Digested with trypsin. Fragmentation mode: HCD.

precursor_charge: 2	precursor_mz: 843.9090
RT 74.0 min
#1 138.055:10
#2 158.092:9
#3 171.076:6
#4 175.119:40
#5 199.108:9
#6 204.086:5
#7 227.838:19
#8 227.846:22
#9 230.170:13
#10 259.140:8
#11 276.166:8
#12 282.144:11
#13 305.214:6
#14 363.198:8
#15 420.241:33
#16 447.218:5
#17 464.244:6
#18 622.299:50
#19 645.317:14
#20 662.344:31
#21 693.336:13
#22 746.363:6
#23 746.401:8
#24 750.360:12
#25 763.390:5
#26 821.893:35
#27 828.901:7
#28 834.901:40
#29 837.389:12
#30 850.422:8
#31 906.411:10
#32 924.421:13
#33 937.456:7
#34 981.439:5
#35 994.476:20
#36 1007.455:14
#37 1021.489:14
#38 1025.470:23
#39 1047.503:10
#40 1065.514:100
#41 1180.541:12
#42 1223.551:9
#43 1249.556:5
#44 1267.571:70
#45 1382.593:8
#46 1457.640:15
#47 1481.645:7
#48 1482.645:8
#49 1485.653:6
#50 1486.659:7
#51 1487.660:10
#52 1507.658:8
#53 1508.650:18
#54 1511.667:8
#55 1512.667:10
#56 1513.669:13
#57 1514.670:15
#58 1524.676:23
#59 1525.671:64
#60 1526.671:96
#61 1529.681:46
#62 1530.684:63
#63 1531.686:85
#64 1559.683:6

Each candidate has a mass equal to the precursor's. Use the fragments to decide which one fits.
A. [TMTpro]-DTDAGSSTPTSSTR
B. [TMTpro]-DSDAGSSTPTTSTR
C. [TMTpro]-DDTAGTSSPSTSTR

B, peptide [TMTpro]-DSDAGSSTPTTSTR. Matched ions (b and y): 5 for A, 19 for B and 7 for C.

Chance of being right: 0.99
Marked peaks: 158.092: y1-NH3 | 175.119: y1 | 199.108: internal-TP | 259.140: y2-NH3 | 276.166: y2 | 305.214: tag ion | 363.198: y3 | 420.241: b1 | 447.218: y4-NH3 | 464.244: y4 | 622.299: b3 | 645.317: y6-NH3 | 662.344: y6 | 693.336: b4 | 746.363: y7-NH3 | 750.360: b5 | 763.390: y7 | 834.901: p-H2O²⁺ | 837.389: b6 | 850.422: y8 | 906.411: b7-H2O | 924.421: b7 | 937.456: y9 | 994.476: y10 | 1007.455: b8-H2O | 1025.470: b8 | 1047.503: y11-H2O | 1065.514: y11 | 1180.541: y12 | 1249.556: y13-H2O | 1267.571: y13